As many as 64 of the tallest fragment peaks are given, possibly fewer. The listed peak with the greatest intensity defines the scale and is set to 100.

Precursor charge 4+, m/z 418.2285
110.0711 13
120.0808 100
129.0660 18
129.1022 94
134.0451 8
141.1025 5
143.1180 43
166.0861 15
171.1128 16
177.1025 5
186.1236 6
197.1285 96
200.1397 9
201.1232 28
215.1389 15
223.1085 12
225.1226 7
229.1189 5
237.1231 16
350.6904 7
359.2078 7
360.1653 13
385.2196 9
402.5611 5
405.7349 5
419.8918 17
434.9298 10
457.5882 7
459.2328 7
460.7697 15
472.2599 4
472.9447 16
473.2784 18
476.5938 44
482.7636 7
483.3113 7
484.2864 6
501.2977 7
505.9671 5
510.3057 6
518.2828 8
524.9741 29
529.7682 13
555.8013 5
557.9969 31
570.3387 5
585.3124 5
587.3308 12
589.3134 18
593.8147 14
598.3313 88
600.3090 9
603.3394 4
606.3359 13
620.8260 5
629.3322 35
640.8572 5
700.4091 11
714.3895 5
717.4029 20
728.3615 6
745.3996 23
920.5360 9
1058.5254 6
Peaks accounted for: y1 +F at 166.09; y2 +G at 223.11; y3 +H at 360.17; y4 +V at 459.23; y5 +K at 587.33; y6 +L at 700.41; y8(2+) +DQ at 472.26; y9 +D at 1058.53; y9(2+) at 529.77; y10(2+) +K at 593.81; y11(2+) +A at 629.33; y11(3+) at 419.89; y12(3+) +L at 457.59; y13(2+) +G at 714.39; y13(3+) at 476.59; b11(2+) at 606.34; y11-NH3(2+) at 620.83; b2-H2O at 225.12; a2 at 215.14; imm. H at 110.07; imm. F at 120.08
Putative peptide: EIGLAKDDQLKVHGF
ID confidence: 99%
Modifications: none
Chemical formula: C75H120N20O23
Calculated monoisotopic mass: 1668.8835 Da
Precursor mass error: +0.8 ppm
Explained intensity: 33%
Bond coverage: 12 of 14
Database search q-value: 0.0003
Taxon: Homo sapiens
Neutral mass: 1668.885 Da
Order not fixed by the main ion series: E1-I2, D8-Q9

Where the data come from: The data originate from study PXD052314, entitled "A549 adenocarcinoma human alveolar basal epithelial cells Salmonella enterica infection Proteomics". Species in the dataset: Escherichia coli and Homo sapiens. The sample: strain: A549; material: cells. Was there a digestion step? No, the peptides were measured without protease treatment. Fragmentation was carried out by HCD, with Orbitrap Exploris 480 as the instrument.